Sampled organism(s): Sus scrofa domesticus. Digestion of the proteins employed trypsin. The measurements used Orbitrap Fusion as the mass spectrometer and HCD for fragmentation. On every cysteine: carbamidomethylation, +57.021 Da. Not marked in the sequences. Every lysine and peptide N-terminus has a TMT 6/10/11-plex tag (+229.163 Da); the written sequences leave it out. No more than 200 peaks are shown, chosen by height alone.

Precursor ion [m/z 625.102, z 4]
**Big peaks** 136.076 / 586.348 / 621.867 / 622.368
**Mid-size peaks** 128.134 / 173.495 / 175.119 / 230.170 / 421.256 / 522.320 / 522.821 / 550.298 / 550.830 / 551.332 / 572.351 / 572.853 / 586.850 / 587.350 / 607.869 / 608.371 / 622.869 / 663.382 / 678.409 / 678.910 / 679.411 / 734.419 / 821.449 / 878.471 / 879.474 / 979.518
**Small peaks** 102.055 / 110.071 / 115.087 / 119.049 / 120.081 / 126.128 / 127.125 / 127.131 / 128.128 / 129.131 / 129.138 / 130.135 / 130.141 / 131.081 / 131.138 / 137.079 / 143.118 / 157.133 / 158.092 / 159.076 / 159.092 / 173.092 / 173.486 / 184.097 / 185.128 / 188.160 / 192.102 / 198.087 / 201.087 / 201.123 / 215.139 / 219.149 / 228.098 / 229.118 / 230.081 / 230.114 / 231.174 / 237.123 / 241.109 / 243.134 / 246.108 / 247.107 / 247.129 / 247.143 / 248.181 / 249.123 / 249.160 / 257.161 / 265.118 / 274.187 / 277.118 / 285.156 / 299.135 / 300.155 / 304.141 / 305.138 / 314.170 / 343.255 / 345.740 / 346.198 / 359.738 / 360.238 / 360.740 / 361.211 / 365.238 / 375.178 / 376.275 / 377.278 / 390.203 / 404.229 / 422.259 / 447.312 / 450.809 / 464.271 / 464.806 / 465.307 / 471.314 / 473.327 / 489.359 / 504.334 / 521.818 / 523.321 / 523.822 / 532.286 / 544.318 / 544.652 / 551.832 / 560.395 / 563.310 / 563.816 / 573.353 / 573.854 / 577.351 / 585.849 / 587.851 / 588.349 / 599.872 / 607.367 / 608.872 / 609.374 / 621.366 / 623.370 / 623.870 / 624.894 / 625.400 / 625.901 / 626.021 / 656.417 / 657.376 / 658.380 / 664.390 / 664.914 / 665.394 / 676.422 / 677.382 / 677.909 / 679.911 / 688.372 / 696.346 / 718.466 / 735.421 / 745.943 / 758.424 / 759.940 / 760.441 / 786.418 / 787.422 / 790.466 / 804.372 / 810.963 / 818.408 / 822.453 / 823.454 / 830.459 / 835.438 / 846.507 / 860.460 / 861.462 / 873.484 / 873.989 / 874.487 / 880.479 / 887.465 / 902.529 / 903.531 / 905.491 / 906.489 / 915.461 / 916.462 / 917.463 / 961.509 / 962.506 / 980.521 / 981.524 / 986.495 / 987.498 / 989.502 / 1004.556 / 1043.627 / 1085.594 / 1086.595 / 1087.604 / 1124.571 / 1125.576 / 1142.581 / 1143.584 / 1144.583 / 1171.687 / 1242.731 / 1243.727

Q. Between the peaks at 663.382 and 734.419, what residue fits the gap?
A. With a residue mass of 71.037, alanine (A) matches the gap of 71.037.

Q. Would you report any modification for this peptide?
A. No modifications to list.

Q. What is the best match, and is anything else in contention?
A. MKPLDGAALYTGSALEFVR [0.99]

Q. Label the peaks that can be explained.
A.
ion	m/z
imm(E)	102.055
imm(F)	120.081
tag reporter	126.128
tag reporter	127.125
tag reporter	127.131
tag reporter	128.128
tag reporter	128.134
tag reporter	129.131
tag reporter	129.138
tag reporter	130.135
tag reporter	130.141
internal-TG-CO	131.081
tag reporter	131.138
imm(Y)	136.076
imm(Y) M+1	137.079
internal-AL-CO	157.133
y(1)-NH3	158.092
internal-TG	159.076
y(1)	175.119
internal-AL	185.128
internal-LD-CO	201.123
internal-LE-CO	215.139
internal-FV-CO	219.149
internal-TGS-H2O	228.098
internal-LD	229.118
cleaved tag	230.170
cleaved tag M+1	231.174
internal-YT-CO	237.123
internal-LE	243.134
internal-TGS	246.108
internal-YT-H2O	247.107
internal-FV	247.143
internal-EF-CO	249.123
y(2)-NH3	257.161
internal-YT	265.118
y(2)	274.187
internal-EF	277.118
internal-ALE	314.170
b(2)++	359.738
b(2)++ M+1	360.238
b(2)++ M+2	360.740
b(1)	361.211
internal-LEF	390.203
y(3)-NH3	404.229
y(3)	421.256
y(3) M+1	422.259
b(4)++	464.806
b(4)++ M+1	465.307
b(5)++	522.320
b(5)++ M+1	522.821
b(5)++ M+2	523.321
b(5)++ M+3	523.822
y(4)-H2O	532.286
y(4)	550.298
b(6)++	550.830
b(6)++ M+1	551.332
b(6)++ M+2	551.832
b(7)++	586.348
b(7)++ M+1	586.850
b(7)++ M+2	587.350
b(7)++ M+3	587.851
b(8)++	621.867
b(8)++ M+1	622.368
b(8)++ M+2	622.869
b(8)++ M+3	623.370
y(5)	663.382
y(5) M+1	664.390
y(5) M+2	665.394
b(9)++	678.409
b(9)++ M+1	678.910
b(9)++ M+2	679.411
b(9)++ M+3	679.911
b(2)	718.466
y(6)	734.419
y(6) M+1	735.421
b(10)++	759.940
b(10)++ M+1	760.441
y(7)	821.449
y(7) M+1	822.453
y(7) M+2	823.454
b(12)-NH3++	830.459
y(8)-H2O	860.460
y(8)-H2O M+1	861.462
b(13)-H2O++	873.484
b(13)-H2O++ M+1	873.989
b(13)-H2O++ M+2	874.487
y(8)	878.471
y(8) M+1	879.474
y(8) M+2	880.479
y(9)-H2O	961.509
y(9)-H2O M+1	962.506
y(9)	979.518
y(9) M+1	980.521
y(9) M+2	981.524
b(5)	1043.627
y(10)-H2O	1124.571
y(10)-H2O M+1	1125.576
y(10)	1142.581
y(10) M+1	1143.584
y(10) M+2	1144.583
b(7)	1171.687
b(8)	1242.731
b(8) M+1	1243.727

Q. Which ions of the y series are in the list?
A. y1, y2, y3, y4, y5, y6, y7, y8, y9 and y10.

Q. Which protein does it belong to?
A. Collagen alpha-3(VI) chain (COL6A3, A0A8D0XST9), residues 514 to 532 (other genes whose proteins hold it: 97).

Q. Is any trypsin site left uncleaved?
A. No missed sites.

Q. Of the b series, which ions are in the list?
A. b1, b2, b4, b5, b6, b7, b8, b9 and b10.